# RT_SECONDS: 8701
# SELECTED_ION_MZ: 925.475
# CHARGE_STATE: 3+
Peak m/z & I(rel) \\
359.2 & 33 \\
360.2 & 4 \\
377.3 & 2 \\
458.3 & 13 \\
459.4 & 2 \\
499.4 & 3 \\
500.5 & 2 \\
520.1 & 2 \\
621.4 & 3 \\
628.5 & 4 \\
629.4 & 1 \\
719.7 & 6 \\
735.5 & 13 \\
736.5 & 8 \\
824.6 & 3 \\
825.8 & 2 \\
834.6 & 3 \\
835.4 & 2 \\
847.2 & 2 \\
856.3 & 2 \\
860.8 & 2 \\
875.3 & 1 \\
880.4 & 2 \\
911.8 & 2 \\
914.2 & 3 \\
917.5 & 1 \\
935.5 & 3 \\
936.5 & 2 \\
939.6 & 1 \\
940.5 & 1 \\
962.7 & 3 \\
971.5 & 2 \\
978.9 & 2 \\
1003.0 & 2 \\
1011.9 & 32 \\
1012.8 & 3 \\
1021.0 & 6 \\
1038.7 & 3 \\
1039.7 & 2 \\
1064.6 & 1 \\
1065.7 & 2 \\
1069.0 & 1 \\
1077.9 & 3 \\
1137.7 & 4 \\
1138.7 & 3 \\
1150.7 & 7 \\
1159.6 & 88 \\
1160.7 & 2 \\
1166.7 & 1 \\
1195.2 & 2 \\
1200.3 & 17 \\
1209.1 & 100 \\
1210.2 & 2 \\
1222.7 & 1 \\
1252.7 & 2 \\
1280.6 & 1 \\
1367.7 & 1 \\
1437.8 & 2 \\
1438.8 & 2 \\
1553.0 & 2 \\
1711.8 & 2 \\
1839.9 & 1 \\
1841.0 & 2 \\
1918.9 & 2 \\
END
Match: (tmt)-GLVEPVDVVDN(deam)ADGTQTVNYVPSR
Certainty: uncertain, 60%
Other contenders: (tmt)-GLVEPVDVVDNADGTQ(deam)TVNYVPSR [outside chance, 35%]
These differ only in where the modification sits.
Protein: Filamin-A (FLNA, P21333)
Position in protein: 1492-1515
Neutral mass: 2773.403 Da
Peak assignments (top candidate):
359.2,y3
458.3,y4
621.4,y5
735.5,y6
834.6,y7
935.5,y8
499.4,b3
628.5,b4
824.6,b6
939.6,b7
1038.7,b8
1137.7,b9
1252.7,b10
1438.8,b12
1077.9,b19++
1011.9,b18-H2O++
360.2,y3 iso1
459.4,y4 iso1
629.4,b4 iso1
736.5,y6 iso1
835.4,y7 iso1
936.5,y8 iso1
1039.7,b8 iso1

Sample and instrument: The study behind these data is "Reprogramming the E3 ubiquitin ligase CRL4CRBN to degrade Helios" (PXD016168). In terms of species, the sample is from Homo sapiens. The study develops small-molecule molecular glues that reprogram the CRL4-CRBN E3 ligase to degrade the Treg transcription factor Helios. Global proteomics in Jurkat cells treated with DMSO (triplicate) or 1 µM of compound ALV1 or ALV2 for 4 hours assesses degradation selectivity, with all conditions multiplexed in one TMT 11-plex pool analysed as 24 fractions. Proteins were subjected to digestion with trypsin. Peptides were fragmented with CID and the spectra were recorded on Orbitrap Fusion Lumos. Expect fragment mass errors of up to 0.5 m/z.